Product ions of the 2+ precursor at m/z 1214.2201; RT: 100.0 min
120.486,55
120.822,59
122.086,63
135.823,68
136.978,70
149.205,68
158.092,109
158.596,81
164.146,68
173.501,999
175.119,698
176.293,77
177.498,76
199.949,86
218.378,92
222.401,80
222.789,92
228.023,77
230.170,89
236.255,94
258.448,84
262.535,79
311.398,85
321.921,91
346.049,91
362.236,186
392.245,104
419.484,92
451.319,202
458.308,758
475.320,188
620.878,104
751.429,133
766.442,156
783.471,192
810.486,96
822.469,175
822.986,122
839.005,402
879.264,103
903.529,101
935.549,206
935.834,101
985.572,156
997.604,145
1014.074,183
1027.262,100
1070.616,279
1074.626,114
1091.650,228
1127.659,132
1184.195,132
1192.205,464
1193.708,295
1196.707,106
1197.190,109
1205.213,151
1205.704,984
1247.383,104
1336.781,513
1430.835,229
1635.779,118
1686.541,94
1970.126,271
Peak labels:
y1-NH3	158.092
y1	175.119
b1	362.236
y4	458.308
b2	475.320
b4	751.429
b11++	766.442
y7	783.471
b5	822.469
b12++	822.986
y15++	839.005
y16++	903.529
b6	935.549
b15++	985.572
y9	997.604
b16++	1014.074
b17++	1070.616
b7-NH3	1074.626
b7	1091.650
p-H2O++	1205.213
p-NH3++	1205.704
y12	1336.781
b10	1430.835
b15	1970.126
Proposed sequence: (tmtpro)-GIFEALRPLETLPVEGLIR (0.99)
PTMs: a TMTpro tag on the N-terminus
Chemical formula: C106[13C]7H188N26[15N]2O30
Calculated monoisotopic mass: 2426.4222 Da
Precursor mass error: +1.4 ppm
Matched intensity: 56%
Order taken from the database: P8-E10, P13-E15

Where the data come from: Biological source: Rattus norvegicus. Conditions of this sample: material: whole brain. Proteolytic enzyme: trypsin. Spectra were recorded on Orbitrap Fusion using HCD fragmentation.